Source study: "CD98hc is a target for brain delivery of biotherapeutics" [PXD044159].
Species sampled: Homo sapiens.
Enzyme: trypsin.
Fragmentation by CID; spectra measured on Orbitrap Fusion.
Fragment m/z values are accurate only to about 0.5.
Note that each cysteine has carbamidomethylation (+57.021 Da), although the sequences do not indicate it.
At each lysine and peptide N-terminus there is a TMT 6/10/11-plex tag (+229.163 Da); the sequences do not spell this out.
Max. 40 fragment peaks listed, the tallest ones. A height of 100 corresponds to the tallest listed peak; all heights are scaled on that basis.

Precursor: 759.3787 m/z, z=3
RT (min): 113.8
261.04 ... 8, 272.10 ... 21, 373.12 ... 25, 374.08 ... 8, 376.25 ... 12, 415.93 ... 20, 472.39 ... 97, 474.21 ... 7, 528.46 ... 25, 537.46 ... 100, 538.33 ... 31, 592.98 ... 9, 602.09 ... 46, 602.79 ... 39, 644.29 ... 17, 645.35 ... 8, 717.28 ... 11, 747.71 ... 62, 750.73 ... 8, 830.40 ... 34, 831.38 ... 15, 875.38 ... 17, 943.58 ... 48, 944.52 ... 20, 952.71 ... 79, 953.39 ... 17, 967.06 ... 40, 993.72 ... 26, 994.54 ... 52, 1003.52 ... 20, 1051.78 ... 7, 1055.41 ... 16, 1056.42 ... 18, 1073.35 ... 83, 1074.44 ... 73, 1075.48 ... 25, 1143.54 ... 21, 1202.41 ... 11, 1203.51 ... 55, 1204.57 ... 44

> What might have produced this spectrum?
TVSEALLMEPTDDGNTTPR, probability 0.99

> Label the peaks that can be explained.
272.10  y2+ +PR
373.12  y3+ +T
474.21  y4+ +T
875.38  y8+
1073.35  y10+ +PT
537.46  y10++
1202.41  y11+ +E
717.28  b5+
830.40  b6+ +L
415.93  b6++
943.58  b7+ +L
472.39  b7++
1203.51  b9+ +ME
602.79  b9++
952.71  b16++
1051.78  b18++ +TP
1055.41  y10-H2O+
1056.42  b8-H2O+ or y10-NH3+
374.08  y3+ M+1
831.38  b6+ M+1
944.52  b7+ M+1
1204.57  b9+ M+1

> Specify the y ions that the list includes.
y2, y3, y4, y8, y10 and y11.

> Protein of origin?
SPARC-like protein 1 (SPARCL1, Q14515), residues 315 to 333.